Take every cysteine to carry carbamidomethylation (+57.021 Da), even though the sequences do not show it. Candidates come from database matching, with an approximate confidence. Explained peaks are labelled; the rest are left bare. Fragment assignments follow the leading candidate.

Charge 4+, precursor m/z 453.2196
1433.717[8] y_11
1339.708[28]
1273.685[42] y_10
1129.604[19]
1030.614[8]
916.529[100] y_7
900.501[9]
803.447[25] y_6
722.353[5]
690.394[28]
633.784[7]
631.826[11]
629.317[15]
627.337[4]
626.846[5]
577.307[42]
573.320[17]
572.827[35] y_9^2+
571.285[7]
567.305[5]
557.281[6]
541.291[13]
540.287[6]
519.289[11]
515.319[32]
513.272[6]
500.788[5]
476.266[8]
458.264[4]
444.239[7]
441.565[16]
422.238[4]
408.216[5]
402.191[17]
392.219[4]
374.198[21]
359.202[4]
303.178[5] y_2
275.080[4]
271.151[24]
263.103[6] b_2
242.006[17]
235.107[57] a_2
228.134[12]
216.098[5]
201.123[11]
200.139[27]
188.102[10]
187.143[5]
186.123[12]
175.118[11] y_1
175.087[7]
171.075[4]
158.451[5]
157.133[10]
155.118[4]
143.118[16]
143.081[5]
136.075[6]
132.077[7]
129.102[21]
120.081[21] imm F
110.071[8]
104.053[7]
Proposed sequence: DFNCEDIISRKEQR [almost certain, 99%]
Modified residues: only the fixed ones; Molecular formula: C74H120N24O27S; Calculated mass: 1808.8475 Da; Precursor error: +1.0 ppm; Bond coverage: 8 of 13; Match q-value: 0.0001; From protein: 3-oxoacyl-[acyl-carrier-protein] synthase 2 (fabF, P0AAI7); Location: 56-69; Organism: Escherichia coli; Order not fixed by the main ion series: D1-F2, D6-I7, S9-E12

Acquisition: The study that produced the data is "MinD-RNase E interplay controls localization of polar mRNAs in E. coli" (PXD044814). The sample material stems from Escherichia coli. Enzyme: trypsin. The measurements were made on Q Exactive Plus. Charge deconvolution was applied to those fragments whose charge was readable.